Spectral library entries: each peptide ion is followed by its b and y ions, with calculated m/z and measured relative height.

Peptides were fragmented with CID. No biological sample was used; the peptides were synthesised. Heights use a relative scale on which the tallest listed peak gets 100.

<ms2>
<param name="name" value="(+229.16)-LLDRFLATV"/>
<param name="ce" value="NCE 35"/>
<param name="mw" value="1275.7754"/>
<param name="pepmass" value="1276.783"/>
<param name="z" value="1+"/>
<MZ>456.338 571.365 706.425 727.466 821.452 874.535 934.536 987.619 1058.656 1159.704</MZ>
<i>3 25 100 13 3 7 4 9 14 21</i>
<ann>"b2" "b3" "y6" "b4" "y7" "b5" "y8" "b6" "b7" "b8"</ann>
</ms2>

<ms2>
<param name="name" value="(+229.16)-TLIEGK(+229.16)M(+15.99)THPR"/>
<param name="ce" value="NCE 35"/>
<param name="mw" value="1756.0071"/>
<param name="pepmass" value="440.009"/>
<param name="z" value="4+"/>
<MZ>175.119 205.119 255.643 272.172 329.160 331.218 338.862 357.869 400.883 409.231 444.302 476.273 495.955 507.789 510.278 528.306 536.300 550.858 557.386 600.821 624.375 657.314 674.899 686.429</MZ>
<i>15 4 4 52 15 30 7 85 15 37 89 11 26 11 33 15 100 70 74 100 11 15 11 33</i>
<ann>"y1" "y3^2+" "y4^2+" "y2" "y5^2+" "b1" "y6^3+" "y7^3+" "y8^3+" "y3" "b2" "y10^3+" "b9^3+" "y6^2+" "y4" "b10^3+" "y7^2+" "b6^2+" "b3" "y8^2+" "b7^2+" "y5" "b8^2+" "b4"</ann>
</ms2>

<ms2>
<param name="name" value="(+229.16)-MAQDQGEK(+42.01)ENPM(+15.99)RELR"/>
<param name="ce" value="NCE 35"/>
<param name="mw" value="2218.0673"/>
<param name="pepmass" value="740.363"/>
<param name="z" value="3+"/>
<MZ>287.177 288.203 361.211 409.221 417.246 432.248 466.243 560.306 580.284 615.817 644.806 675.333 680.338 701.827 708.849 772.878 803.392 817.435 830.391 860.413 894.421 901.922 929.939 931.478 966.443 989.456 1022.985 1159.562 1288.604 1402.647</MZ>
<i>2 35 4 3 3 6 9 6 5 23 1 100 2 5 17 66 7 1 5 4 3 5 11 2 89 21 17 4 11 3</i>
<ann>"y4^2+" "y2" "b1" "y6^2+" "y3" "b2" "y7^2+" "b3" "b8^2+" "y9^2+" "b9^2+" "b4" "y10^2+" "b10^2+" "y11^2+" "y12^2+" "b5" "y6" "y13^2+" "b6" "y14^2+" "b13^2+" "y15^2+" "y7" "b14^2+" "b7" "b15^2+" "b8" "b9" "b10"</ann>
</ms2>

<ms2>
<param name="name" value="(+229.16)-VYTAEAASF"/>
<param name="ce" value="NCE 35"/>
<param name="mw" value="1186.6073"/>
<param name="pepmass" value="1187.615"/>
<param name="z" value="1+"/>
<MZ>492.302 593.350 664.387 793.429 859.383 864.466 935.504 1022.536</MZ>
<i>8 12 16 55 2 79 100 60</i>
<ann>"b2" "b3" "b4" "b5" "y8" "b6" "b7" "b8"</ann>
</ms2>

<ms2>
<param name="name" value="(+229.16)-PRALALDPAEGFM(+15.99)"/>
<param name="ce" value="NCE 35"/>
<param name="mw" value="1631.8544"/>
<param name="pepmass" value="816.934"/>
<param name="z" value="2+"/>
<MZ>313.122 370.143 499.186 567.845 570.223 632.367 653.827 660.877 667.276 734.411 738.482 782.303 851.566 966.593 1134.683 1263.726 1306.646 1320.747 1467.816</MZ>
<i>2 2 2 3 2 16 3 17 53 22 3 3 7 100 4 5 1 2 1</i>
<ann>"y2" "y3" "y4" "b9^2+" "y5" "b10^2+" "y12^2+" "b11^2+" "y6" "b12^2+" "b5" "y7" "b6" "b7" "b9" "b10" "y12" "b11" "b12"</ann>
</ms2>

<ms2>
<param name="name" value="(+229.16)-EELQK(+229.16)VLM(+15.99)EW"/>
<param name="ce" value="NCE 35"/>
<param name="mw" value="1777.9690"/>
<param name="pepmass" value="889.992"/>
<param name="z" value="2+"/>
<MZ>359.213 481.175 488.255 543.832 593.366 601.339 649.908 693.328 710.889 723.426 729.398 787.947 1050.586 1086.656 1178.644 1185.724 1291.728 1298.808 1420.771 1445.844</MZ>
<i>8 3 17 34 67 10 100 3 1 37 14 78 8 13 6 16 8 13 5 1</i>
<ann>"b1" "y3" "b2" "b5^2+" "b6^2+" "b3" "b7^2+" "y5" "y9^2+" "b8^2+" "b4" "b9^2+" "y6" "b5" "y7" "b6" "y8" "b7" "y9" "b8"</ann>
</ms2>

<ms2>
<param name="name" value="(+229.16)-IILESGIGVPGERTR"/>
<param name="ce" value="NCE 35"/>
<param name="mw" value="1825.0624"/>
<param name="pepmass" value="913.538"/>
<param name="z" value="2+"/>
<MZ>276.167 343.254 432.268 456.338 561.310 564.810 569.422 629.331 685.873 698.465 715.385 742.415 775.959 785.497 814.453 826.483 842.518 871.474 955.603 984.559 1012.624 1041.580 1111.692 1128.612 1257.655 1265.767 1370.739 1394.809 1483.823 1550.910 1651.958</MZ>
<i>3 24 14 31 1 6 24 2 2 100 37 8 10 21 9 24 20 14 24 3 41 10 84 53 7 2 9 16 8 7 13</i>
<ann>"y2" "b1" "y3" "b2" "y4" "y11^2+" "b3" "y12^2+" "y13^2+" "b4" "y6" "y14^2+" "b13^2+" "b5" "y7" "b14^2+" "b6" "y8" "b7" "y9" "b8" "y10" "b9" "y11" "y12" "b11" "y13" "b12" "y14" "b13" "b14"</ann>
</ms2>

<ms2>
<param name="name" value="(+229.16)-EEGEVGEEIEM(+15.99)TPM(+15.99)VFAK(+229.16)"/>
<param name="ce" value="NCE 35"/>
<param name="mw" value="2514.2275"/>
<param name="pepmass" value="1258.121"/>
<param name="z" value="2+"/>
<MZ>359.213 376.276 447.313 488.255 545.277 594.381 674.319 693.450 714.377 773.388 830.409 840.485 843.420 871.931 921.465 937.538 959.452 985.986 1014.497 1038.586 1088.495 1185.621 1201.579 1314.663 1330.621 1427.748 1477.657 1556.790 1578.704 1685.833 1742.854 1822.792 1841.923 1921.861 1970.965</MZ>
<i>3 26 36 29 20 67 100 37 2 78 29 5 5 2 7 82 67 3 3 30 87 90 93 18 68 14 26 9 35 5 17 4 7 5 3</i>
<ann>"b1" "y1" "y2" "b2" "b3" "y3" "b4" "y4" "y10^2+" "b5" "b6" "y5" "y12^2+" "y13^2+" "y14^2+" "y6" "b7" "y15^2+" "y16^2+" "y7" "b8" "y8" "b9" "y9" "b10" "y10" "b11" "y11" "b12" "y12" "y13" "b14" "y14" "b15" "y15"</ann>
</ms2>

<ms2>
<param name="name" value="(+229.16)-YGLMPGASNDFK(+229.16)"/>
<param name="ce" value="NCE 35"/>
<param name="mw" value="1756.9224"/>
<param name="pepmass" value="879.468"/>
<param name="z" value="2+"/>
<MZ>376.276 393.234 450.255 523.344 532.782 563.339 638.371 694.380 752.414 791.432 839.446 848.454 910.483 919.491 967.505 1006.523 1064.557 1120.566 1195.598 1235.593 1308.682 1365.703 1382.661</MZ>
<i>6 7 15 47 2 51 3 65 3 1 9 5 5 5 7 2 100 2 17 38 3 9 3</i>
<ann>"y1" "b1" "b2" "y2" "y8^2+" "b3" "y3" "b4" "y4" "b5" "y5" "b6" "y6" "b7" "y7" "b8" "y8" "b9" "y9" "b10" "y10" "y11" "b11"</ann>
</ms2>

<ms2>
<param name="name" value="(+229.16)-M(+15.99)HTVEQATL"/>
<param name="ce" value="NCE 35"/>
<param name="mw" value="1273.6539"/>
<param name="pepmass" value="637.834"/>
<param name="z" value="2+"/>
<MZ>233.150 357.694 422.215 432.245 486.245 514.265 521.763 561.288 572.287 615.312 714.381 843.423 971.482 1042.519</MZ>
<i>1 1 3 3 47 4 100 4 56 5 12 10 3 3</i>
<ann>"y2" "b4^2+" "b5^2+" "y4" "b6^2+" "b2" "b7^2+" "y5" "b8^2+" "b3" "b4" "b5" "b6" "b7"</ann>
</ms2>

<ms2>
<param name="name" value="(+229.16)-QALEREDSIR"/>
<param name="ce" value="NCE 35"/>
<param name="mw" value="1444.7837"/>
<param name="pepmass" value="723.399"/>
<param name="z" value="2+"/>
<MZ>288.203 310.156 358.229 375.235 429.266 490.262 536.285 542.350 544.788 579.801 619.305 636.343 671.393 775.406 827.494 956.536 1017.532 1071.563 1088.569 1158.595 1271.679</MZ>
<i>2 2 7 61 4 17 11 5 2 3 5 14 24 10 4 18 1 100 3 4 18</i>
<ann>"y2" "y5^2+" "b1" "y3" "b2" "y4" "b7^2+" "b3" "y9^2+" "b8^2+" "y5" "b9^2+" "b4" "y6" "b5" "b6" "y8" "b7" "y9" "b8" "b9"</ann>
</ms2>

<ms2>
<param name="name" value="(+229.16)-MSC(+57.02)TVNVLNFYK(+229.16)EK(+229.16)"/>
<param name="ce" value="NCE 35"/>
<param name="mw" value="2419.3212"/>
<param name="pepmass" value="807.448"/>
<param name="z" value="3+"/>
<MZ>361.211 376.276 431.792 448.243 505.318 513.323 586.858 608.273 643.879 700.421 709.321 749.955 808.389 856.511 862.576 907.035 922.432 958.512 987.050 1021.501 1023.034 1025.640 1030.566 1134.585 1172.708 1248.628 1286.751 1395.696 1399.835 1558.760 1612.946</MZ>
<i>15 44 10 13 36 23 38 13 46 44 54 18 5 18 41 21 62 56 23 51 67 46 79 100 23 13 38 8 15 5 5</i>
<ann>"b1" "y1" "y3^2+" "b2" "y2" "y4^2+" "y5^2+" "b3" "y6^2+" "y7^2+" "b4" "y8^2+" "b5" "y10^2+" "y3" "y11^2+" "b6" "b12^2+" "y12^2+" "b7" "b13^2+" "y4" "y13^2+" "b8" "y5" "b9" "y6" "b10" "y7" "b11" "y9"</ann>
</ms2>